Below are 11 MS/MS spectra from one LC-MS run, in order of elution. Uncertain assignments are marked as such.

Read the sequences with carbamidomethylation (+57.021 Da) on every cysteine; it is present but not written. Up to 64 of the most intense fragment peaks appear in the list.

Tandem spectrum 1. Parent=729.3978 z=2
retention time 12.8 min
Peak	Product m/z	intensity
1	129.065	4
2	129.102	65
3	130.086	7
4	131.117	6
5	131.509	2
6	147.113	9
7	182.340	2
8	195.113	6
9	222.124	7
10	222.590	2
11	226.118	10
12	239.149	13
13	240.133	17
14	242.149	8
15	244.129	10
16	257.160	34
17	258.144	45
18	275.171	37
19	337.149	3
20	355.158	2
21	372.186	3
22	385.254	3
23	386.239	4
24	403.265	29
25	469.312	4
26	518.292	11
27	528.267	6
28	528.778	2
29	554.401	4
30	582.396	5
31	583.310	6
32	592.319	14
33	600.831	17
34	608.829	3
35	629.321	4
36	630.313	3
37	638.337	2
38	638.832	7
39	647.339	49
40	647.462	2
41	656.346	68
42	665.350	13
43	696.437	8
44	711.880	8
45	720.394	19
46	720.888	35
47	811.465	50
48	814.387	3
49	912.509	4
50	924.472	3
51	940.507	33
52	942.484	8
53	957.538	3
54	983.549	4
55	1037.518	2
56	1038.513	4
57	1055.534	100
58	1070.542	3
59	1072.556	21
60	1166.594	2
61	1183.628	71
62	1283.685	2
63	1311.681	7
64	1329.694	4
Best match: LQGK[Trimethyl]INDEDKQK (confidence 0.85) or something else (confidence 0.15)
Mass error: -5.1 ppm
Matched intensity: 82%
Bond coverage: 9 of 11
Fragment annotation: [(1055.534, "b_9"), (1183.628, "b_10"), (656.346, "b_11^2+"), (129.102, "y_1-18"), (811.465, "b_7"), (647.339, "y_5"), (258.144, "y_2-17"), (275.171, "y_2"), (720.888, "precursor-17^2+"), (257.160, "y_2-18"), (940.507, "b_8"), (403.265, "y_3"), (720.394, "precursor-18^2+"), (592.319, "b_10^2+"), (518.292, "y_4"), (244.129, "int(DK)"), (147.113, "y_1"), (696.437, "b_6"), (242.149, "b_2"), (130.086, "y_1-17"), (1311.681, "b_11"), (528.267, "b_9^2+"), (583.310, "b_10-18^2+"), (582.396, "b_5"), (629.321, "y_5-18"), (1038.513, "b_9-17"), (386.239, "y_3-17"), (554.401, "a_5"), (912.509, "a_8"), (469.312, "b_4"), (385.254, "y_3-18"), (630.313, "y_5-17"), (372.186, "int(DKQ)"), (608.829, "y_10^2+"), (1283.685, "a_11"), (1037.518, "b_9-18"), (1166.594, "b_10-17")]

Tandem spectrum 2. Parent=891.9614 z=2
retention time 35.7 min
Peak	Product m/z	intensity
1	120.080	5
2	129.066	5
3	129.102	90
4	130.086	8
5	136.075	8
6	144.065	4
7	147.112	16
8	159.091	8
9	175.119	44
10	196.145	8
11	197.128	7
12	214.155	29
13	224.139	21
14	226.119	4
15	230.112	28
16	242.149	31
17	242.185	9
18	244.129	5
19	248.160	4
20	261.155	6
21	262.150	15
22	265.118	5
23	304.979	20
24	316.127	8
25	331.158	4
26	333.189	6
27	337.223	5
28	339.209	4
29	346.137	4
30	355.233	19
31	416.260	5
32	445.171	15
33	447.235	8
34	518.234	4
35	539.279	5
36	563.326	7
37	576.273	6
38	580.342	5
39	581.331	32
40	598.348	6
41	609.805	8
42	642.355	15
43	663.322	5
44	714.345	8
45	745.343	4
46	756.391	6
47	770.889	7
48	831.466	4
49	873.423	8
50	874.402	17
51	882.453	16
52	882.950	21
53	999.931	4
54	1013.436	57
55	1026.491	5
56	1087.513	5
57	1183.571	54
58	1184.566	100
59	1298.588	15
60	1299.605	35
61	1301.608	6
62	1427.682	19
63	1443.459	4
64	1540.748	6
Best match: QLLKDPNSENPEQIR with an M+2 precursor (confidence 0.75) or QLLKDPN[Deamidated]SENPEQIR with an M+1 precursor (confidence 0.25)
The 1 Da shift has two readings: isotope or deamidation.
Fragment annotation (first sequence): [(1184.566, "y_10 iso1"), (1183.571, "y_10"), (175.119, "y_1"), (581.331, "b_5-17"), (242.149, "b_2"), (214.155, "a_2"), (882.950, "precursor-17^2+ iso1"), (224.139, "b_2-18"), (355.233, "b_3"), (882.453, "precursor-17^2+"), (1298.588, "y_11"), (642.355, "y_5"), (609.805, "b_11-18^2+"), (756.391, "y_6"), (598.348, "b_5"), (416.260, "y_3"), (337.223, "b_3-18"), (580.342, "b_5-18")]

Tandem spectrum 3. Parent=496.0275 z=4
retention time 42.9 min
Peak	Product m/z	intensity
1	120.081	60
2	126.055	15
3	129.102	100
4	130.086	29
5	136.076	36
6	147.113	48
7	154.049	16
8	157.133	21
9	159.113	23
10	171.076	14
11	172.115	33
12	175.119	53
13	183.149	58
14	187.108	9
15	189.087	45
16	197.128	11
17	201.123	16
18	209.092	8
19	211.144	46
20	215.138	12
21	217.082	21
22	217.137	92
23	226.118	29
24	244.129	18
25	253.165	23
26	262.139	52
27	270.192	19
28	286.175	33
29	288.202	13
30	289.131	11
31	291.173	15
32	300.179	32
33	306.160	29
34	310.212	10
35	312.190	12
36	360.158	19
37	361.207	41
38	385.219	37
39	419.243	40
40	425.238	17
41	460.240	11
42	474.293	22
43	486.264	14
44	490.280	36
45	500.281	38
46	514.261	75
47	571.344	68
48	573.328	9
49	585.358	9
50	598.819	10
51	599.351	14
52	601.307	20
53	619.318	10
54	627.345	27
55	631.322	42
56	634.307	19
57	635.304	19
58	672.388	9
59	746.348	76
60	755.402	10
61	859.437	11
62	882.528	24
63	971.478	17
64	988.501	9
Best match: LRN[Deamidated]ELQTDKPITPLVDK (confidence 0.99)
Mass error: -4.2 ppm
Matched intensity: 40%
Bond coverage: 14 of 16
Fragment annotation: [(129.102, "y_1-18"), (514.261, "b_4"), (571.344, "y_5"), (262.139, "y_2"), (147.113, "y_1"), (361.207, "y_3"), (385.219, "b_3"), (286.175, "y_5^2+"), (130.086, "y_1-17"), (627.345, "b_5"), (882.528, "y_8"), (253.165, "b_2-17"), (474.293, "y_4"), (270.192, "b_2"), (244.129, "y_2-18"), (425.238, "int(PLVD)"), (971.478, "b_8"), (599.351, "a_5"), (486.264, "a_4"), (312.190, "int(PIT)"), (755.402, "b_6"), (598.819, "b_10^2+"), (310.212, "int(PLV)"), (672.388, "y_6")]

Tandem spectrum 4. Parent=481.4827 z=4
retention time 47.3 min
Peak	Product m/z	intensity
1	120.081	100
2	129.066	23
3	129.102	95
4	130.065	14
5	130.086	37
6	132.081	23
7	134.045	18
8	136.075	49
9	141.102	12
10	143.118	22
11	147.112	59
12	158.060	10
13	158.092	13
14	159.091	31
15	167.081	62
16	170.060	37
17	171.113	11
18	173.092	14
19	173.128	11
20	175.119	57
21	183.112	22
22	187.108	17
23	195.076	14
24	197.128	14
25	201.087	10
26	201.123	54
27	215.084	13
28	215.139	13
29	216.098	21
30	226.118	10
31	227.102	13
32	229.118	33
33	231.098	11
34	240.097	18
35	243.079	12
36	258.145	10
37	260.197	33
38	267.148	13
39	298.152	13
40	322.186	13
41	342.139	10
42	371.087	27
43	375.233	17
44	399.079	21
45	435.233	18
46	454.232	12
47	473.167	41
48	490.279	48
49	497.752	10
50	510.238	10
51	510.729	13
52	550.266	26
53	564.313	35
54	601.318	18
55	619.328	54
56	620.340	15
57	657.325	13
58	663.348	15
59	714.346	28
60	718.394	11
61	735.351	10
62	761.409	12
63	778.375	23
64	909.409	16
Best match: WKDINVEQMDIDCKK with an M+1 precursor (confidence 0.99)
Matched intensity: 25%
Bond coverage: 8 of 14
Fragment annotation: [(129.102, "y_1-18"), (147.112, "y_1"), (130.086, "y_1-17"), (159.091, "immonium W"), (550.266, "y_4"), (778.375, "y_6"), (435.233, "y_3"), (909.409, "y_7"), (663.348, "y_5"), (298.152, "b_2-17"), (158.092, "b_2^2+"), (510.729, "y_8-17^2+"), (657.325, "b_5"), (735.351, "b_12-18^2+"), (510.238, "y_8-18^2+")]

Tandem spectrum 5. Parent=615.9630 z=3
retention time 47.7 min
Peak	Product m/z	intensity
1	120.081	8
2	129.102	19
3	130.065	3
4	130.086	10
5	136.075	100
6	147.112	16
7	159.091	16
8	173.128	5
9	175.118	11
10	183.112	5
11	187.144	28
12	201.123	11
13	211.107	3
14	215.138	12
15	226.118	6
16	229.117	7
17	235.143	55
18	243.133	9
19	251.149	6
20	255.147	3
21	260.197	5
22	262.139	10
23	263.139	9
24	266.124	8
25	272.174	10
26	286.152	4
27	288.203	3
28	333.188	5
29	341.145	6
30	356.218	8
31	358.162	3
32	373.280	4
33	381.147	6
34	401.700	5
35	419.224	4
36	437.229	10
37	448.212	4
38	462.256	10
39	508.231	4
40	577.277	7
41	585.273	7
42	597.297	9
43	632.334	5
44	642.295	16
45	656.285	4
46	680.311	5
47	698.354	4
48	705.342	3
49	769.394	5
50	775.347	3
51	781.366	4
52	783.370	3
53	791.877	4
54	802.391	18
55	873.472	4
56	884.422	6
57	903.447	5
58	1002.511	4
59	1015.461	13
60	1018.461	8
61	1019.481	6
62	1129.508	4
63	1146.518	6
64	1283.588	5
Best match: YVWIHQDTPQDSLDK with an M+1 precursor (confidence 0.99)
Matched intensity: 66%
Bond coverage: 11 of 14
Fragment annotation: [(136.075, "immonium Y"), (235.143, "a_2"), (129.102, "y_1-18"), (802.391, "y_7"), (642.295, "y_11^2+"), (147.112, "y_1"), (159.091, "immonium W"), (201.123, "int(SL)"), (130.086, "y_1-17"), (262.139, "y_2"), (437.229, "int(WIH)"), (462.256, "y_4"), (263.139, "b_2"), (1018.461, "y_9"), (266.124, "int(HQ)"), (229.117, "int(LD)"), (577.277, "y_5"), (1146.518, "y_10"), (251.149, "int(IH)"), (226.118, "int(PQ)"), (341.145, "int(PQD)"), (183.112, "int(SL-18)"), (1283.588, "y_11"), (903.447, "y_8"), (401.700, "y_7^2+"), (173.128, "int(SL-28)"), (1129.508, "y_10-17"), (656.285, "int(PQDSLD)"), (286.152, "int(VW)"), (791.877, "y_13^2+"), (783.370, "b_13-18^2+"), (705.342, "y_6")]

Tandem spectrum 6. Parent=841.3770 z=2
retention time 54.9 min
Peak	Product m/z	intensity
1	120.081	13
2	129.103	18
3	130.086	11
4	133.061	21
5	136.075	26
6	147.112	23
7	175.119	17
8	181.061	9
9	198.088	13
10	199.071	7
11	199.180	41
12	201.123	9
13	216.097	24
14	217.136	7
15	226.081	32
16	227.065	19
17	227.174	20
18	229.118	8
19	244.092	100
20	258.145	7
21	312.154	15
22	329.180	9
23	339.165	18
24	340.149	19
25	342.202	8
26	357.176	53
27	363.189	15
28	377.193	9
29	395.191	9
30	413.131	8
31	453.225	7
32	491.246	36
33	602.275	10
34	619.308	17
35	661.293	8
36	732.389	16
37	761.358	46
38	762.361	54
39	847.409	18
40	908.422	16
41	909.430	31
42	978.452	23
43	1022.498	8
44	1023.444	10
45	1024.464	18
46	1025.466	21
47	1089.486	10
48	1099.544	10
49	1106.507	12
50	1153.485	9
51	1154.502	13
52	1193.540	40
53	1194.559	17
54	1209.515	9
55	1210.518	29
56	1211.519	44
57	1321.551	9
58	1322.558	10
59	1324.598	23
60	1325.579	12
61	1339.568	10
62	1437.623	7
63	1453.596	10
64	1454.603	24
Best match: QDIMSQMDLQGASEK with an M+1 precursor (confidence 0.99)
Matched intensity: 47%
Bond coverage: 11 of 14
Fragment annotation: [(244.092, "b_2"), (357.176, "b_3"), (1193.540, "y_11"), (491.246, "y_5"), (226.081, "b_2-18"), (216.097, "a_2"), (978.452, "y_9"), (1324.598, "y_12"), (147.112, "y_1"), (340.149, "b_3-17"), (227.065, "b_2-17"), (847.409, "y_8"), (339.165, "b_3-18"), (129.103, "y_1-18"), (619.308, "y_6"), (732.389, "y_7"), (363.189, "y_3"), (1106.507, "y_10"), (130.086, "y_1-17"), (1089.486, "y_10-17"), (602.275, "y_6-17"), (329.180, "a_3"), (201.123, "int(DI-28)"), (229.118, "int(DI)"), (258.145, "y_2-18")]

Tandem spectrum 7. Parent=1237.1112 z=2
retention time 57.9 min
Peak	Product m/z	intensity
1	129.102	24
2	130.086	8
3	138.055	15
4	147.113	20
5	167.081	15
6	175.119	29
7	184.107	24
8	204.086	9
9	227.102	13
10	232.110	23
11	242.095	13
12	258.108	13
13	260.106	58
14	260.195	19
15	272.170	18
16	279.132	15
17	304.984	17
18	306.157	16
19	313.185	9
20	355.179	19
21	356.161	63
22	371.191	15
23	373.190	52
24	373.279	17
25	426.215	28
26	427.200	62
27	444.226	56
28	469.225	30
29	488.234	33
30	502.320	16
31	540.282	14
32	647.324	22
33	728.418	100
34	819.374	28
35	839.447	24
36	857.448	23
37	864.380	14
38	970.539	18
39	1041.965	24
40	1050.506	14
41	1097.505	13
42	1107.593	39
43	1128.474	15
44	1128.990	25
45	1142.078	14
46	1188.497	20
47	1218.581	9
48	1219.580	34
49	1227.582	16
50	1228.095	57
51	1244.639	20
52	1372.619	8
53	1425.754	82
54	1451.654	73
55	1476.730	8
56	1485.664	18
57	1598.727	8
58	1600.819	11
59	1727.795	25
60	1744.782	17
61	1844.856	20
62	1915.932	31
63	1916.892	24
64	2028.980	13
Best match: QMIAIADENQNHHLEPEEILK with an M+1 precursor (confidence 0.99)
Matched intensity: 65%
Bond coverage: 15 of 20
Fragment annotation: [(728.418, "y_6"), (356.161, "b_3-17"), (427.200, "b_4-17"), (260.106, "b_2"), (1228.095, "precursor-17^2+"), (444.226, "b_4"), (373.190, "b_3"), (1107.593, "y_9"), (1915.932, "y_16"), (469.225, "int(LEPE)"), (426.215, "b_4-18"), (1727.795, "b_15-17"), (129.102, "y_1-18"), (1041.965, "b_18-17^2+"), (839.447, "y_7-18"), (232.110, "a_2"), (857.448, "y_7"), (1244.639, "y_10"), (147.113, "y_1"), (1844.856, "y_15"), (260.195, "y_2"), (355.179, "b_3-18"), (970.539, "y_8"), (1485.664, "b_13-17"), (373.279, "y_3"), (1744.782, "b_15"), (1227.582, "precursor-18^2+"), (502.320, "y_4"), (371.191, "int(AIAD)"), (540.282, "b_5-17"), (1050.506, "y_18^2+"), (864.380, "b_15-17^2+"), (242.095, "b_2-18"), (227.102, "int(EP)"), (2028.980, "y_17"), (1097.505, "b_10-17"), (1600.819, "y_13"), (1598.727, "b_14-17"), (130.086, "y_1-17")]

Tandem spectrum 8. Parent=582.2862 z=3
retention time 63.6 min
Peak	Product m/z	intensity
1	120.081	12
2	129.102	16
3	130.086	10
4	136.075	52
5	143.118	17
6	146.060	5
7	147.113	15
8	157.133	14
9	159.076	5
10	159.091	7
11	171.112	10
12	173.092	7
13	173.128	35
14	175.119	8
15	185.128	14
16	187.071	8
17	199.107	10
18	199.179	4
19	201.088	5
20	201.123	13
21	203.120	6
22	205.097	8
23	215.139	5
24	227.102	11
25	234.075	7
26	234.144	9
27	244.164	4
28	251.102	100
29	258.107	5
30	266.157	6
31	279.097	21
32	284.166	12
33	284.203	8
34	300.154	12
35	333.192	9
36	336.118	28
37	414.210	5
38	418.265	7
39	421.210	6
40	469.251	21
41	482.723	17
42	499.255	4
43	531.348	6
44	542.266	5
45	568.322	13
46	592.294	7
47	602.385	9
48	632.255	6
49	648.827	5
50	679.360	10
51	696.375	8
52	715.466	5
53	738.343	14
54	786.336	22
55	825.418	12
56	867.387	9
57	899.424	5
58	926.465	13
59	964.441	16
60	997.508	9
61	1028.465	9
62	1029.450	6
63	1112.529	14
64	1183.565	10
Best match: N[Deamidated]YGILADATEQVGQHK (confidence 0.98)
Mass error: -3.4 ppm
Matched intensity: 56%
Bond coverage: 12 of 15
Fragment annotation: [(251.102, "a_2"), (136.075, "immonium Y"), (336.118, "b_3"), (469.251, "y_4"), (279.097, "b_2"), (143.118, "int(GI-28)"), (129.102, "y_1-18"), (147.113, "y_1"), (157.133, "int(LA-28)"), (185.128, "int(LA)"), (1112.529, "y_10"), (926.465, "y_8"), (568.322, "y_5"), (300.154, "int(LAD)"), (825.418, "y_7"), (171.112, "int(GI)"), (130.086, "y_1-17"), (1183.565, "y_11"), (997.508, "y_9"), (696.375, "y_6"), (187.071, "int(AD)"), (173.092, "int(AT)"), (648.827, "y_12^2+"), (258.107, "int(EQ)"), (159.076, "int(AD-28)"), (499.255, "y_9^2+")]

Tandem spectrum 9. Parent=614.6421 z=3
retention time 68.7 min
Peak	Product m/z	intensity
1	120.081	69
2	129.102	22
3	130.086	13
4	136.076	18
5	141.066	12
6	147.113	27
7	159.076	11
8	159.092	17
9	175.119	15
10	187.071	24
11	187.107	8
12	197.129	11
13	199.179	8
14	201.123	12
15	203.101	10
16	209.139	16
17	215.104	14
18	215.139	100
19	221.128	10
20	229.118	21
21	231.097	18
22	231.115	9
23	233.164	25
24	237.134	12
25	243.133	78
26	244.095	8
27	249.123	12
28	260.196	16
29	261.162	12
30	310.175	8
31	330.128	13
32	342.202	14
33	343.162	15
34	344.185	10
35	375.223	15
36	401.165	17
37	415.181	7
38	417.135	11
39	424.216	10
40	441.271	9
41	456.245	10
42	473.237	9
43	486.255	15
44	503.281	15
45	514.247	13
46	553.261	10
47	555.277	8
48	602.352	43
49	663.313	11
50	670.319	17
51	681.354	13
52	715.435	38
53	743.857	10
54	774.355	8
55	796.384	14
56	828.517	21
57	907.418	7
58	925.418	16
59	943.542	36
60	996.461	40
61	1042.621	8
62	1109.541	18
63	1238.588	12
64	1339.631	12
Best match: LELFTELAEDKENYK (confidence 0.99)
Mass error: -2.7 ppm
Matched intensity: 51%
Bond coverage: 13 of 14
Fragment annotation: [(215.139, "a_2"), (243.133, "b_2"), (120.081, "immonium F"), (996.461, "y_8"), (147.113, "y_1"), (129.102, "y_1-18"), (231.097, "int(TE)"), (1109.541, "y_9"), (136.076, "immonium Y"), (670.319, "y_11^2+"), (925.418, "y_7"), (503.281, "b_4"), (796.384, "y_6"), (130.086, "y_1-17"), (681.354, "y_5"), (1339.631, "y_11"), (1238.588, "y_10"), (249.123, "int(FT)"), (553.261, "y_4"), (743.857, "y_12^2+"), (203.101, "int(TE-28)"), (424.216, "y_3"), (221.128, "int(FT-28)"), (310.175, "y_2"), (244.095, "int(EN)"), (555.277, "y_9^2+"), (907.418, "y_7-18")]

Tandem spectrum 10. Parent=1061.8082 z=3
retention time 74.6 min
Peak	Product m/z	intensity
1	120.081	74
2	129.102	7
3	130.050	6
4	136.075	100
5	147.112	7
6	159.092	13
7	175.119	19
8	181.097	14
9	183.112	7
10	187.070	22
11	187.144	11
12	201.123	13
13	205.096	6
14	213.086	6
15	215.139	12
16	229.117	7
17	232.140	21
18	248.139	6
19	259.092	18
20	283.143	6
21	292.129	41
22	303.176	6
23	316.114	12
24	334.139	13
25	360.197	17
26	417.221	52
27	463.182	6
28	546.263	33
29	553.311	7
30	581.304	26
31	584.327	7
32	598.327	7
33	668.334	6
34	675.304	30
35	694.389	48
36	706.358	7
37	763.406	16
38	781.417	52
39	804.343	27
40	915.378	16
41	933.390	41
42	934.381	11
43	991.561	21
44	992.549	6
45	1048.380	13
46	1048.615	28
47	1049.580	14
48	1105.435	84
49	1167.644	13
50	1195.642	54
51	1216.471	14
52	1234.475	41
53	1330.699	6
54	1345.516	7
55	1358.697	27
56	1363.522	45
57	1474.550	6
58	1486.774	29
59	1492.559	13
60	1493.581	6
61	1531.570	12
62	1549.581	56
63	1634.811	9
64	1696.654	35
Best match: ISAATHISPLGFYQFGEEEGDEEEEGGAGR with an M+1 precursor (confidence 0.99)
Matched intensity: 86%
Bond coverage: 22 of 29
Fragment annotation: [(136.075, "immonium Y"), (1105.435, "y_11"), (120.081, "immonium F"), (1549.581, "y_15"), (1195.642, "b_12"), (417.221, "y_5"), (781.417, "b_8"), (694.389, "b_7"), (1363.522, "y_13"), (1234.475, "y_12"), (292.129, "int(YQ)"), (933.390, "y_9"), (1696.654, "y_16"), (546.263, "y_6"), (675.304, "y_7"), (1486.774, "b_14"), (1358.697, "b_13"), (804.343, "y_8"), (581.304, "b_6"), (187.070, "int(GE)"), (232.140, "y_2"), (991.561, "b_10"), (175.119, "y_1"), (259.092, "int(EE)"), (360.197, "y_4"), (915.378, "y_9-18"), (763.406, "b_8-18"), (1216.471, "y_12-18"), (201.123, "b_2"), (334.139, "int(FGE)"), (1492.559, "y_14"), (1167.644, "a_12"), (1531.570, "y_15-18"), (316.114, "int(GEE)"), (598.327, "b_12^2+"), (553.311, "a_6"), (1345.516, "y_13-18"), (183.112, "b_2-18"), (706.358, "int(PLGFYQ)"), (463.182, "int(FGEE)"), (205.096, "int(GF)"), (303.176, "y_3"), (1474.550, "y_14-18")]

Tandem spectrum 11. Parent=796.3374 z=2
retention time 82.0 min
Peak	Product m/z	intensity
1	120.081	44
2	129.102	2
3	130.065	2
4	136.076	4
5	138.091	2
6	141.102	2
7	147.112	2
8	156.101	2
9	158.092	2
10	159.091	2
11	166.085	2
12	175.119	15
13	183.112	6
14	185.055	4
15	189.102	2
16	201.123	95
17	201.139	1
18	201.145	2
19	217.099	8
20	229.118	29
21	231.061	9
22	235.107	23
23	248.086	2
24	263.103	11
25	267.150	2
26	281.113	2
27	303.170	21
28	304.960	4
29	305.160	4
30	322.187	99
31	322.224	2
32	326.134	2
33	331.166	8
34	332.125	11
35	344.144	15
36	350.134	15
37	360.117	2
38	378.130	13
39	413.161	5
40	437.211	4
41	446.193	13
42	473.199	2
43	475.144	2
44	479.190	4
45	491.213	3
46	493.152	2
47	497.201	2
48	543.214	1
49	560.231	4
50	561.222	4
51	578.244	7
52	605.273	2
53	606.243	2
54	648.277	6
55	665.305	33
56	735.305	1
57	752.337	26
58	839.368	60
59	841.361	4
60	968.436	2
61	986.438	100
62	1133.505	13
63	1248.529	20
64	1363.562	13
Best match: DLDN[Deamidated]FFSSPMDFR (confidence 0.99)
Mass error: -3.6 ppm
Matched intensity: 82%
Bond coverage: 10 of 12
Fragment annotation: [(986.438, "y_8"), (322.187, "y_2"), (201.123, "a_2"), (839.368, "y_7"), (120.081, "immonium F"), (665.305, "y_5"), (229.118, "b_2"), (752.337, "y_6"), (235.107, "int(FS)"), (1248.529, "y_10"), (175.119, "y_1"), (344.144, "b_3"), (1363.562, "y_11"), (1133.505, "y_9"), (378.130, "int(DN[Deamidated]F)"), (263.103, "int(N[Deamidated]F)"), (231.061, "int(DN[Deamidated])"), (217.099, "int(FS-18)"), (578.244, "a_5"), (648.277, "y_5-17"), (437.211, "y_3"), (305.160, "y_2-17"), (491.213, "int(LDN[Deamidated]F)"), (326.134, "b_3-18"), (606.243, "b_5"), (968.436, "y_8-18"), (158.092, "y_1-17"), (497.201, "int(N[Deamidated]FFS)")]

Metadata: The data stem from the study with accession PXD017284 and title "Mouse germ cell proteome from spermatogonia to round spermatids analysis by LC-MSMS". Sample origin: Mus musculus. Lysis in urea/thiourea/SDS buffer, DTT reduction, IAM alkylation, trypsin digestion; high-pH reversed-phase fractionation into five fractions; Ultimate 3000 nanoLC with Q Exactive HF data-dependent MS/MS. Experimental condition: material: male germ cells; time: round spermatids; fraction: fraction 1. The sample was digested using trypsin. The measurements used Q Exactive HF as the mass spectrometer and HCD for fragmentation.